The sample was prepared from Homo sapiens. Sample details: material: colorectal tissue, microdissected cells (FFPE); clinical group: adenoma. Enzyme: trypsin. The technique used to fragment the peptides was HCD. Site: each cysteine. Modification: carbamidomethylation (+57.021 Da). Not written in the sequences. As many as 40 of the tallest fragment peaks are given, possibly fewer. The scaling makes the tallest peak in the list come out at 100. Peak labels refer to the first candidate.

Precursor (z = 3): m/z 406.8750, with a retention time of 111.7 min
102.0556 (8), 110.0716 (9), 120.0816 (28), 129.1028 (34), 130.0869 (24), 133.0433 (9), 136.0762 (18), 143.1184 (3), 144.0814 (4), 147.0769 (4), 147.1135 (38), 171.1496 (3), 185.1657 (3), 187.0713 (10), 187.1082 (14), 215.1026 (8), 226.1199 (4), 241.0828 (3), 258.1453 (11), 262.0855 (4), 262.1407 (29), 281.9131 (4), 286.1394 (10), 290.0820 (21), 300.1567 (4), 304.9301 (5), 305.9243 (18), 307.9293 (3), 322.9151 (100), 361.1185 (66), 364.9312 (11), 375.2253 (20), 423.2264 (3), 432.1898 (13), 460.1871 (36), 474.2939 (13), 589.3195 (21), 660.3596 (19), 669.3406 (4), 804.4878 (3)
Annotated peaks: 102.0556 is Imm-E | 129.1028 is y1-H2O | 130.0869 is y1-NH3 | 133.0433 is a1 | 147.1135 is y1 | 187.0713 is AD internal | 187.1082 is DV-CO internal | 215.1026 is DV internal | 262.0855 is a2 | 262.1407 is y2 | 286.1394 is VAD internal | 290.0820 is b2 | 300.1567 is EAV internal | 361.1185 is b3 | 375.2253 is y3 | 432.1898 is a4 | 460.1871 is b4 | 474.2939 is y4 | 589.3195 is y5 | 660.3596 is y6
Best hit: CEAVVADVLDK (confident, 99%)
Theoretical neutral mass: 1217.5962 Da | Mass error: +5.7 ppm | Explained intensity: 62% | Protein: Peroxisomal multifunctional enzyme type 2 (HSD17B4, P51659) | Residues: 425-435 | Species: Homo sapiens | Neutral mass: 1217.603 Da | Order taken from the database: C1-E2